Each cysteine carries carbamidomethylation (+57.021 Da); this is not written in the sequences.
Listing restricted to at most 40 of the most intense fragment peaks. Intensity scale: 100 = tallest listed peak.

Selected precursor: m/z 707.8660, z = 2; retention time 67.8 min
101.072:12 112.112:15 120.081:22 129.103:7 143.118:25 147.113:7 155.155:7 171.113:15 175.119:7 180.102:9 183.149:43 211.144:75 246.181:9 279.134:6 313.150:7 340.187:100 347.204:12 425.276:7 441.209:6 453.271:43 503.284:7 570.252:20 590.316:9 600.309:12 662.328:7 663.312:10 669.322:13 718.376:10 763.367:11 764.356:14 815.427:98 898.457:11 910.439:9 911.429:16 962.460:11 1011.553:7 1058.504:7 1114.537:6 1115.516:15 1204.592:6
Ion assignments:
147.113  y1 +K
246.181  y2 +V
503.284  y5 +GAE
590.316  y6 +S
718.376  y8 +GA
815.427  y9 +P
962.460  y10 +M(ox)
1204.592  y12 +EL
211.144  b2 +(+26)-IA
340.187  b3 +E
453.271  b4 +L
600.309  b5 +M(ox)
129.103  y1-H2O
1011.553  y11-CH4SO
112.112  a1
183.149  a2
425.276  a4
313.150  internal-PGAS
441.209  internal-PGASGA
Shortlist: {"(+26)-IAELM(ox)PGASGAEVK": "90%"}
Monoisotopic mass: 1413.7174 Da; Precursor error: +0.1 ppm; Bonds covered: 9 of 13; Species: Homo sapiens; Residues the ladder does not order: I1-A2, G7-A8, G10-E12

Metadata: Organism of origin: Homo sapiens. Experimental condition: strain: HCT116; material: cells; genotype: PSMD6-EGFP-3xFLAG knock-in (homozygous); treatment: formaldehyde cross-linking 0.2%; extract: anti-FLAG pull-down, FLAG peptide elution. Protease: trypsin. The spectra come from Q Exactive, and fragmentation was by HCD.